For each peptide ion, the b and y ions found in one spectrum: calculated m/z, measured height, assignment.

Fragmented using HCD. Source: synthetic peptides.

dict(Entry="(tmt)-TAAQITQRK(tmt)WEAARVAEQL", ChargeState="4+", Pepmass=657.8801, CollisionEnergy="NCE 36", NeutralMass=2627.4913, ions={132.102: (36, "y1"), 260.160: (9, "y2"), 331.218: (13, "b1"), 402.255: (26, "b2"), 473.292: (49, "b3"), 486.305: (13, "b9+++"), 548.331: (11, "b10+++"), 550.325: (17, "b8++"), 591.346: (40, "b11+++"), 601.351: (100, "b4"), 615.025: (15, "b12+++"), 638.704: (26, "b13+++"), 639.029: (21, "y14+++"), 676.723: (19, "y15+++"), 714.435: (26, "b5"), 743.089: (9, "y17+++"), 765.435: (23, "y11++"), 766.768: (28, "y18+++"), 786.447: (17, "y7"), 790.453: (26, "b17+++"), 833.140: (11, "b18+++"), 857.484: (26, "y8"), 907.515: (11, "y13++"), 986.527: (11, "y9"), 1172.606: (15, "y10")})

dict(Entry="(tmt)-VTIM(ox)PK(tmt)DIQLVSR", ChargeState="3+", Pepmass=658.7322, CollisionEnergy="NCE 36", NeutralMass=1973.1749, ions={175.119: (54, "y1"), 262.151: (13, "y2"), 329.239: (70, "b1"), 361.219: (9, "y3"), 430.286: (39, "b2"), 474.303: (9, "y4"), 543.370: (46, "b3"), 572.862: (4, "b6++"), 594.369: (4, "y8++"), 602.362: (13, "y5"), 630.375: (28, "b7++"), 642.896: (65, "y9++"), 686.917: (9, "b8++"), 690.406: (11, "b4"), 715.446: (100, "y6"), 750.947: (20, "b9++"), 772.955: (4, "y11++"), 807.489: (11, "b10++"), 823.479: (11, "y12++"), 830.473: (17, "y7"), 857.023: (4, "b11++"), 900.539: (9, "b12++"), 1284.784: (15, "y9")})

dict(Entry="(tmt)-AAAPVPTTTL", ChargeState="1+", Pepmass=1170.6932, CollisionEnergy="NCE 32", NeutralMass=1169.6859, ions={233.150: (1, "y2"), 301.207: (15, "b1"), 334.197: (3, "y3"), 372.244: (40, "b2"), 443.282: (95, "b3"), 532.298: (44, "y5"), 540.334: (31, "b4"), 631.366: (1, "y6"), 639.403: (100, "b5"), 728.419: (9, "y7"), 799.456: (4, "y8"), 837.503: (6, "b7"), 938.551: (5, "b8"), 1039.599: (4, "b9")})